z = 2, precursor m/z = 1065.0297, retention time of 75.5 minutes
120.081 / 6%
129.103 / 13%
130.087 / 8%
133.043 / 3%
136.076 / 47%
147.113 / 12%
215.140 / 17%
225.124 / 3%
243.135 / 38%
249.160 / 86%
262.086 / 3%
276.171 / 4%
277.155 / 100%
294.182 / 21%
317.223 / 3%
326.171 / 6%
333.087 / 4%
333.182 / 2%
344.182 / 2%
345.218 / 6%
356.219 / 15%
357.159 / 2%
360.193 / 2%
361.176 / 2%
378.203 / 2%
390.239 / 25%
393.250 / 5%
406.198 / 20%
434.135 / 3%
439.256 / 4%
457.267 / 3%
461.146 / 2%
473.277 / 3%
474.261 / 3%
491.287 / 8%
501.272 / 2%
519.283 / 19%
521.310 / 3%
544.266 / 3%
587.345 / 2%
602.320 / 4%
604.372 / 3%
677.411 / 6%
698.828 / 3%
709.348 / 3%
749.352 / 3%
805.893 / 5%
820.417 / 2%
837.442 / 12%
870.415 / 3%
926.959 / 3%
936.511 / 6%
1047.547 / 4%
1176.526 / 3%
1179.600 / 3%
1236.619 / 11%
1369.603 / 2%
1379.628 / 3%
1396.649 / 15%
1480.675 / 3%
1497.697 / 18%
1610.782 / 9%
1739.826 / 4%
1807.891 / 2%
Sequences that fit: {"LYLELTC[Carbamidomethyl]GDQVC[Carbamidomethyl]RQVFK": 0.99}
Chemical formula: C93H149N25O28S2; Theoretical neutral mass: 2128.0445 Da; Mass error: +0.1 ppm; Intensity explained: 93%; Bond coverage: 14 of 16; Protein match: Retinol-binding protein 2 (Rbp2, Q08652); Order not shown by the fragments: L1-Y2, D9-Q10
Annotation: y1 (147.113), y2 (294.182), y3 (393.250), y4 (521.310), y5 (677.411), y6 (837.442), y7 (936.511), y9 (1179.600), y10 (1236.619), y11 (1396.649), y11++ (698.828), y12 (1497.697), y12++ (749.352), y13 (1610.782), y13++ (805.893), y14 (1739.826), y14++ (870.415), y15++ (926.959), b2 (277.155), b3 (390.239), b4 (519.283), y1-H2O (129.103), y1-NH3 (130.087), y2-H2O (276.171), y6-NH3 (820.417), y8-NH3 (1047.547), y11-NH3 (1379.628), y12-NH3 (1480.675), b4-H2O (501.272), b10-NH3 (1176.526), a2 (249.160), a4 (491.287), LT internal (215.140), LE-H2O internal (225.124), LE internal (243.135), TC[Carbamidomethyl] internal (262.086), ELT-H2O internal (326.171), C[Carbamidomethyl]GD internal (333.087), ELT internal (344.182), LEL internal (356.219), YLE internal (406.198), TC[Carbamidomethyl]GD internal (434.135), LELT internal (457.267), C[Carbamidomethyl]GDQ internal (461.146), QVC[Carbamidomethyl]R internal (544.266), immonium F (120.081), immonium C(cam) (133.043), immonium Y (136.076)

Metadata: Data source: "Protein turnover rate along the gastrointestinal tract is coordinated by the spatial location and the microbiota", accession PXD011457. organism=Mus musculus. Sample details: fraction: SAX fraction pH 3. Digestion was done with trypsin. Spectra were acquired by HCD fragmentation.